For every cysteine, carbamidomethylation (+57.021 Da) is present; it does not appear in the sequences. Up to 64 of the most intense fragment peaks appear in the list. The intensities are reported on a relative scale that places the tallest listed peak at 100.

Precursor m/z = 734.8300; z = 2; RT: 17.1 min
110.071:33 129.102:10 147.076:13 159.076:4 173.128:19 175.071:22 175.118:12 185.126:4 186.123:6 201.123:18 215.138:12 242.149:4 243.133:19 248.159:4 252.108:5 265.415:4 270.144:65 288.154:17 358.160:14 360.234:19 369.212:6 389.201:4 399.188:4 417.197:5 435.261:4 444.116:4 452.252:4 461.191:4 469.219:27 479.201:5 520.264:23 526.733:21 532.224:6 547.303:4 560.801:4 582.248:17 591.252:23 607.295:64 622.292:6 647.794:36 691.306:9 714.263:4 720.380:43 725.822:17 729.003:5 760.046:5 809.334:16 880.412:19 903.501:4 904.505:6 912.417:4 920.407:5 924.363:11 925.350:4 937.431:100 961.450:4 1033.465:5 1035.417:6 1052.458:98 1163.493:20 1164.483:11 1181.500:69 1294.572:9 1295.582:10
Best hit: SSLEDGCLSCGRK (prob. 99%)
Modified residues: only the fixed ones
Theoretical neutral mass: 1467.6446 Da
Precursor mass error: +0.6 ppm
Intensity explained: 83%
Bond coverage: 10 of 12
Source protein: DNA (cytosine-5)-methyltransferase 3B (DNMT3B, Q9UBC3)
Neutral mass: 1467.645 Da
Order not shown by the fragments: G11-K13
Fragment annotation: 937.431 is y8, 1052.458 is y9, 1181.500 is y10, 270.144 is b3-H2O, 607.295 is y5, 720.380 is y6, 647.794 is y11++, 469.219 is y8++, 520.264 is y4, 591.252 is y10++, 175.071 is b2, 526.733 is y9++, 1163.493 is y10-H2O, 243.133 is internal LE, 360.234 is y3, 173.128 is internal SL-CO, 880.412 is y7, 201.123 is internal SL, 288.154 is b3, 582.248 is y10-H2O++, 725.822 is prec-H2O++, 358.160 is internal LED, 147.076 is a2, 215.138 is internal LE-CO, 1164.483 is y10-NH3, 129.102 is y1-H2O, 1295.582 is y11 M+1, 1294.572 is y11, 691.306 is y12++, 532.224 is b5, 920.407 is y8-NH3, 417.197 is b4, 399.188 is b4-H2O, 461.191 is internal SCGR, 389.201 is a4

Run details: Organism: Homo sapiens. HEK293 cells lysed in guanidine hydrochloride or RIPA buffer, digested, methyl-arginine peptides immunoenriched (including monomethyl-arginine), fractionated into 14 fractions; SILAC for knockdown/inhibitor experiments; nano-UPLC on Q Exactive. Conditions of this sample: strain: HEK293; material: cells; extract: total proteome; method: SILAC labelling; fraction: 12. Protease for the digest: trypsin. Spectra were acquired by HCD fragmentation.